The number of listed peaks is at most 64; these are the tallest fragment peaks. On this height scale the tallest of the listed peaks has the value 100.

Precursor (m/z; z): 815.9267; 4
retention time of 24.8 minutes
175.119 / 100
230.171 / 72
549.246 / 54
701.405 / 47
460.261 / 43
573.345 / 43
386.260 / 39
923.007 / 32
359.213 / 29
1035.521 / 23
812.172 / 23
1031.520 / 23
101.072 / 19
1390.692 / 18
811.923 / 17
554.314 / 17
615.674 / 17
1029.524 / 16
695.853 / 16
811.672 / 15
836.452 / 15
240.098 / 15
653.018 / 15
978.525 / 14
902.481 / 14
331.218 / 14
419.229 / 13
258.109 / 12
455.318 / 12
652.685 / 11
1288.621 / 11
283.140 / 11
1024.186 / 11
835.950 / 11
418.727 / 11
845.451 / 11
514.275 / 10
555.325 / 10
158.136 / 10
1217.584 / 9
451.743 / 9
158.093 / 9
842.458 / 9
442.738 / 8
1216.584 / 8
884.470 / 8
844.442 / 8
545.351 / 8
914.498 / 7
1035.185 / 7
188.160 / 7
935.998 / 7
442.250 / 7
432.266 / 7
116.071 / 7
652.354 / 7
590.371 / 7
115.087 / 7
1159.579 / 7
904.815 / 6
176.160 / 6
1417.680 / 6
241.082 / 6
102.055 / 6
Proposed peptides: {"(+229.16)-ETLQNSEQEQPK(+229.16)PNTGK(+229.16)DC(+57.02)VDR": 0.99}
Modified residues: a TMT 6/10/11-plex tag on the N-terminus, a TMT 6/10/11-plex tag on K12, a TMT 6/10/11-plex tag on K17 and carbamidomethylation on C19
Molecular formula: C127[13C]12H229N36[15N]3O48S
Error: +2.0 ppm
Explained intensity: 70%
Backbone bonds with an ion: 12 of 21
Protein match: Leucine-rich repeat flightless-interacting protein 1 (Lrrfip1, Q3UZ39)
Location: 260-281
Organism: Mus musculus
Residues the ladder does not order: N5-S6, P11-K12, P13-D18, C19-D21
Peaks accounted for: Q immonium at 101.072; E immonium at 102.055; y1-NH3 at 158.093; y1 at 175.119; tag ion at 230.171; internal EQ-H2O at 240.098; internal EQ at 258.109; a1 at 331.218; b1 at 359.213; a2 at 432.266; b2-H2O at 442.250; internal PK(+229.16) at 455.318; b2 at 460.261; a3 at 545.351; y4 at 549.246; b3 at 573.345; y12+++ at 615.674; y10++ at 695.853; b4 at 701.405; prec-NH3++++ at 811.672; prec-NH3++++ isotope at 811.923; prec-NH3++++ 2nd isotope at 812.172; internal PNTGK(+229.16)D at 842.458; b6-H2O at 884.470; b6 at 902.481; b18+++ at 904.815; y12-NH3++ at 914.498; y12++ at 923.007; b12++ at 935.998; y13-NH3++ at 978.525; b21+++ at 1029.524; b7 at 1031.520; b8 at 1159.579; b9 at 1288.621; y10 at 1390.692

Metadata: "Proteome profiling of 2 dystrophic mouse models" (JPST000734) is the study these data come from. Sample species: Mus musculus. Conditions of this sample: strain: C57BL/6 background; material: tibialis anterior muscle; health: mixed: healthy and Duchenne muscular dystrophy models; multiplexed genotypes: wild type, mdx, mdx52 (3 mice each); fraction: IEF fraction 47. The protease used was trypsin. Mass spectrometer Q Exactive, fragmentation HCD.